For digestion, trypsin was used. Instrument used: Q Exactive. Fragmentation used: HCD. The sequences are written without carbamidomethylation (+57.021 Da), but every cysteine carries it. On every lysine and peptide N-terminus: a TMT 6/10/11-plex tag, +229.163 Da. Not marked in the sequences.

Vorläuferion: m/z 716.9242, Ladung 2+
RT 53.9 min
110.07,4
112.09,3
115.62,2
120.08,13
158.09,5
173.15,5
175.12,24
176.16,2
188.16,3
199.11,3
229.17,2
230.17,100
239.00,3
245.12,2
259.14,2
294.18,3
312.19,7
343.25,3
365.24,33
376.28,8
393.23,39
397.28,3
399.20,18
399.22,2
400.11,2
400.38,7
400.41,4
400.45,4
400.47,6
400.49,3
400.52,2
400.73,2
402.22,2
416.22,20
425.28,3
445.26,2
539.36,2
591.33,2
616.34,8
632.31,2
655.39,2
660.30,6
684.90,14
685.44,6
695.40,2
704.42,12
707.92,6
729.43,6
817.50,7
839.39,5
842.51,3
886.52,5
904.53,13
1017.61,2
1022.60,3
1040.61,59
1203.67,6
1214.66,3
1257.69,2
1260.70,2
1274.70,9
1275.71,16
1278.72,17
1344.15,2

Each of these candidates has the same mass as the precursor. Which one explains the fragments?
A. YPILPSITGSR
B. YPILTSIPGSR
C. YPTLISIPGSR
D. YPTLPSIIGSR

Choose C, YPTLISIPGSR. How many b and y ions match? 3 for A, 8 for B, 12 for C and 7 for D.

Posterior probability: 0.99
Explained peaks: 175.12 (y1 +R); 416.22 (y4 +PGS); 616.34 (y6 +SI); 729.43 (y7 +I); 842.51 (y8 +L); 1040.61 (y10 +PT); 393.23 (b1 +Y); 591.33 (b3 +PT); 704.42 (b4 +L); 817.50 (b5 +I); 904.53 (b6 +S); 1017.61 (b7 +I); 158.09 (y1-17); 245.12 (y2-17); 399.20 (y4-17); 1022.60 (y10-18); 886.52 (b6-18); 365.24 (a1); 707.92 (precursor-18(2+)); 199.11 (int. PT); 294.18 (int. PTL-18); 312.19 (int. PTL); 425.28 (int. PTLI); 112.09 (R-17 immonium); 230.17 (cleaved tag)